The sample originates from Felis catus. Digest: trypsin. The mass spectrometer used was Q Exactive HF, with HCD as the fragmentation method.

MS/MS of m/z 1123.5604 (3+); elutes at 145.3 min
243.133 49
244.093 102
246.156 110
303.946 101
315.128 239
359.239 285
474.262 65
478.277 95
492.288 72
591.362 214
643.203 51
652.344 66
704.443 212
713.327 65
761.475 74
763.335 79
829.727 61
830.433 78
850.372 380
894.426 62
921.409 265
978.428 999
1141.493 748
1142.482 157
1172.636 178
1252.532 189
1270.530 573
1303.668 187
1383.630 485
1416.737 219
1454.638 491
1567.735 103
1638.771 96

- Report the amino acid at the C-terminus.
  Arginine, i.e. R.

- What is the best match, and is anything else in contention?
  1) VLGAHILGPGAGEMINEAALALEYGASC(cam)EDIAR, probability 0.99

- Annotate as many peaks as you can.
  243.133 → LE internal
244.093 → NE internal
246.156 → y2
315.128 → NEA internal
359.239 → y3
474.262 → y4
478.277 → b5
591.362 → b6
652.344 → b14++
704.443 → b7
761.475 → b8
763.335 → y6
830.433 → b17++
850.372 → y7
921.409 → y8
978.428 → y9
1141.493 → y10
1172.636 → b13
1252.532 → y11-H2O
1270.530 → y11
1303.668 → b14
1383.630 → y12
1454.638 → y13
1567.735 → y14
1638.771 → y15